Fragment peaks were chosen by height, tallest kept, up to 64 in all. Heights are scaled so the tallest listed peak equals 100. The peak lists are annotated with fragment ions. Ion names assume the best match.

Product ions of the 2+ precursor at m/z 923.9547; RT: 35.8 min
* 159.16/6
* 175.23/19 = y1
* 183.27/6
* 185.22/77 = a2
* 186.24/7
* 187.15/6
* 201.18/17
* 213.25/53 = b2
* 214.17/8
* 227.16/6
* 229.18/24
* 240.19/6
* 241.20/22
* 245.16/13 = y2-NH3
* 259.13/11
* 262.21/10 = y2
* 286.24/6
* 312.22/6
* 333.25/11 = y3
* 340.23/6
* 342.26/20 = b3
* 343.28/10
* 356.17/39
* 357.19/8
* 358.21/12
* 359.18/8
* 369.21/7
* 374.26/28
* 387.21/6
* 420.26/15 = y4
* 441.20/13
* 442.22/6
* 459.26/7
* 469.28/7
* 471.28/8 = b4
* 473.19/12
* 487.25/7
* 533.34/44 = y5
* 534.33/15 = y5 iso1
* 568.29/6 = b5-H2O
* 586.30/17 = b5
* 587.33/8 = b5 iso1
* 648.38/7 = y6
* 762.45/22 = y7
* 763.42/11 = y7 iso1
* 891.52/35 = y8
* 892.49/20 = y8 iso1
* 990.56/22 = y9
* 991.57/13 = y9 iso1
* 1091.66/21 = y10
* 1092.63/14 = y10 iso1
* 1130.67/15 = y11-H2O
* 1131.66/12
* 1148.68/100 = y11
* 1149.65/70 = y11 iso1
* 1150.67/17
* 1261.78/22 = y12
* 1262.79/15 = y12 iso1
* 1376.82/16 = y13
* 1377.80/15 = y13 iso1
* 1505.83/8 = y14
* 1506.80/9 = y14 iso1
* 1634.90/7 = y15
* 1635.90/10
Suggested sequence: LVEEDIGTVENDLSASR
Estimated probability: 99%
Also possible: none
PTMs: none; Error: -0.4 ppm; Matched intensity: 69%; Neutral mass: 1845.895 Da; Termini: one end was not made by the enzyme

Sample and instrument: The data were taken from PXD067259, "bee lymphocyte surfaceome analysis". Sample species: Apis mellifera. Hemolymph hemocytes pelleted, washed with EDTA-DPBS or EDTA-ABC, cell-surface shaving with trypsin 1 h at 37°C, supernatant further digested 16 h, Omix tip cleanup; nano LC (uPAC column) on Orbitrap Exploris 240, 60 min DDA shotgun. The digesting enzyme was trypsin. The peptide ions were fragmented by HCD; the mass spectrometer was Orbitrap Exploris 240. MS2 resolution: low (0.5 m/z tolerance).